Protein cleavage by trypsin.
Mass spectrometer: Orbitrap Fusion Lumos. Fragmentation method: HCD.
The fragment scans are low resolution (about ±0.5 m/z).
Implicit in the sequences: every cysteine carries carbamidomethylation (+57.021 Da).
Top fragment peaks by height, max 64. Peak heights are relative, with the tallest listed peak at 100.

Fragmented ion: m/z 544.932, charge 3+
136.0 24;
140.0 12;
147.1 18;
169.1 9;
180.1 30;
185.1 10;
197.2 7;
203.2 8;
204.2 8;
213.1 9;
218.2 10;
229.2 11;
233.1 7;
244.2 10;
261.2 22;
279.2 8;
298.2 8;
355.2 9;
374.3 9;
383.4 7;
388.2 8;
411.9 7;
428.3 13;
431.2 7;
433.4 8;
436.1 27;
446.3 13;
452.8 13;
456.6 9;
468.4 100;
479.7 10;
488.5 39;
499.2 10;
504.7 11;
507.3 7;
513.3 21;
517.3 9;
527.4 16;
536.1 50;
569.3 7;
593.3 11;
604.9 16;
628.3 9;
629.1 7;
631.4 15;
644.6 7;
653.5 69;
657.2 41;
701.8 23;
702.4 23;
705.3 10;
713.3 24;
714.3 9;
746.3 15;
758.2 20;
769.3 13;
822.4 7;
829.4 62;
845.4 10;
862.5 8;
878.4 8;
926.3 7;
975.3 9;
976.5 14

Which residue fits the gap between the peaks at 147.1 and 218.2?
The residue matching the gap of 71.1 is alanine (A), residue mass 71.0.

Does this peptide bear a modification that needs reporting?
No, there is none to report.

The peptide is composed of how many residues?
The peptide has 16 residues.

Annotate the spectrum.
147.1: y1 +K | 218.2: y2 +A | 428.3: y4 +PI | 499.2: y5 +A | 628.3: y6 +E | 383.4: y7^2 +H | 822.4: y8 +G | 411.9: y8^2 | 504.7: y10^2 +GE | 569.3: y11^2 +E | 604.9: y12^2 +A | 653.5: y13^2 +P | 436.1: y13^3 | 701.8: y14^2 +P | 468.4: y14^3 | 644.6: y13-H2O^2 | 203.2: a2 | 213.1: b2-H2O or b4^2

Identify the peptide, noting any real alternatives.
ETPPAEGEGHEAPIAK
Chance of being right: 0.99

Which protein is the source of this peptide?
SH3 and PX domain-containing protein 2A (SH3PXD2A, Q5TCZ1, Homo sapiens), residues 360 to 375.

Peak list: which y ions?
y1, y2, y4, y5, y6, y7, y8, y10, y11, y12, y13 and y14.

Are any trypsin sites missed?
No, none.